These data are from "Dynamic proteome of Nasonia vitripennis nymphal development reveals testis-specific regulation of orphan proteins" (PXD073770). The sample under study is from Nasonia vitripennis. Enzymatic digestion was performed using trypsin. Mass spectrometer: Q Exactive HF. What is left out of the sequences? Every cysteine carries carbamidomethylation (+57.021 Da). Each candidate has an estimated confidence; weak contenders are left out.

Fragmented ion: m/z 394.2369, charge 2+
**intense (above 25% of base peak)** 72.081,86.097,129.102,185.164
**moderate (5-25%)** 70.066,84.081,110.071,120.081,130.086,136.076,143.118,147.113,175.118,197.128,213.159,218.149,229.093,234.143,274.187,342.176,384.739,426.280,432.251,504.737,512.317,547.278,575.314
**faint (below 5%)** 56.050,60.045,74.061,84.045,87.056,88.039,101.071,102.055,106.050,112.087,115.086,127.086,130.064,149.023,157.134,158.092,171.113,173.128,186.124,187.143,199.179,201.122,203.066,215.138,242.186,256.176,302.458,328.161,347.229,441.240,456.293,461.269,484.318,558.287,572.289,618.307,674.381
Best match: LVNNLKS, good, 95%
PTMs: none
Precursor mass error: -0.9 ppm
Precursor neutral mass: 786.459 Da
Order not shown by the fragments: none
Fragment annotation: 106.050 -> y_1 +S | 234.143 -> y_2 +K | 347.229 -> y_3 +L | 461.269 -> y_4 +N | 575.314 -> y_5 +N | 674.381 -> y_6 +V | 213.159 -> b_2 +LV | 441.240 -> b_4 +NN | 88.039 -> y_1-H2O | 558.287 -> y_5-NH3 | 185.164 -> a_2 | 229.093 -> internal-NN | 242.186 -> internal-LK | 328.161 -> internal-VNN | 342.176 -> internal-NNL | 60.045 -> Imm-S | 72.081 -> Imm-V | 84.081 -> Imm-K-NH3 | 86.097 -> Imm-L/I | 87.056 -> Imm-N